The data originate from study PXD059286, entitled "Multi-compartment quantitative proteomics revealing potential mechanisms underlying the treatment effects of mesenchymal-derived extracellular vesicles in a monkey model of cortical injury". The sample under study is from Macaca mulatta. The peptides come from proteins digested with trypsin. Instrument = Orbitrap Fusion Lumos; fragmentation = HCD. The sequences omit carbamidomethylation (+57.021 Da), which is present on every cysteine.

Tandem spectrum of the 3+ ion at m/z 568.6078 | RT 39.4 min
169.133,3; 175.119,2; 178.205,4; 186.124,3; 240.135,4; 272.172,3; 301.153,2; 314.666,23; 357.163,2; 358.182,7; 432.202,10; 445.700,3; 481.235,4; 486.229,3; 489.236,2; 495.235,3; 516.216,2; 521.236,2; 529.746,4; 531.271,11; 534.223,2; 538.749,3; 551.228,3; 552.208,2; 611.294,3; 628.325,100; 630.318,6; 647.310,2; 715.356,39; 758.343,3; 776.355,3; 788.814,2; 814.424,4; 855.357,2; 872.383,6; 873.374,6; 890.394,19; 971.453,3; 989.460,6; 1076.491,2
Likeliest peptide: EKEM(ox)LENVSPVCPR
Match probability: 0.99
Mods: oxidation on M4
Elemental formula: C70H118N20O25S2
Error: -0.2 ppm
Bond coverage: 10 of 13
From protein: Apolipoprotein B-100 (APOB, F7CEU1)
Specificity: one end was not made by the enzyme
Residues the ladder does not order: E1-M4
What each peak is: 175.12 -> y1, 240.14 -> b2-H2O, 272.17 -> y2, 301.15 -> internal NVS, 314.67 -> y5(2+), 358.18 -> y6(2+), 432.20 -> y3, 445.70 -> b7(2+), 486.23 -> b8-H2O(2+), 495.24 -> b8(2+), 516.22 -> b4-H2O, 529.75 -> b9-H2O(2+), 531.27 -> y4, 534.22 -> b4, 538.75 -> b9(2+), 611.29 -> y5-NH3, 628.33 -> y5, 647.31 -> b5, 715.36 -> y6, 758.34 -> b6-H2O, 776.36 -> b6, 814.42 -> y7, 872.38 -> b7-H2O, 873.37 -> b7-NH3, 890.39 -> b7, 971.45 -> b8-H2O, 989.46 -> b8, 1076.49 -> b9